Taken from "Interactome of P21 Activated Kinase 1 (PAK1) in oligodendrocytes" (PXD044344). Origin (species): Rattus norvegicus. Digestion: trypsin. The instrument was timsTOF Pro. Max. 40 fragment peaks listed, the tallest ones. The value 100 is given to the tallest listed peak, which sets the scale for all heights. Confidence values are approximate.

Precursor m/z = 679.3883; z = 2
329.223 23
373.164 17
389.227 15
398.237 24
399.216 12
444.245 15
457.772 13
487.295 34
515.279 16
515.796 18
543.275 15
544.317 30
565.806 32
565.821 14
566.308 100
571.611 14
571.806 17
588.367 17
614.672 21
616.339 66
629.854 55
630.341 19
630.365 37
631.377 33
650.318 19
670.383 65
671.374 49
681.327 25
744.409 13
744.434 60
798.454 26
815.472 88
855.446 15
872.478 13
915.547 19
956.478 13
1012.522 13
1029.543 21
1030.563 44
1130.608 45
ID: VKTDVAKEVAAAR (very strong, 99%)
Modifications: none; Elemental formula: C58H104N18O19; Monoisotopic mass: 1356.7725 Da; Error: -7.7 ppm; Protein: DCC-interacting protein 13-beta (Appl2, B4F779); Observed mass: 1356.762 Da
Ions assigned: 487.295 = y5, 616.339 = y6 +E, 744.434 = y7 +K, 815.472 = y8 +A, 457.772 = y9++ +V, 1029.543 = y10 +D, 515.279 = y10++, 1130.608 = y11 +T, 565.806 = y11++, 629.854 = y12++ +K, 329.223 = b3 +VKT, 444.245 = b4 +D, 798.454 = y8-NH3, 1012.522 = y10-NH3, 670.383 = precursor-H2O++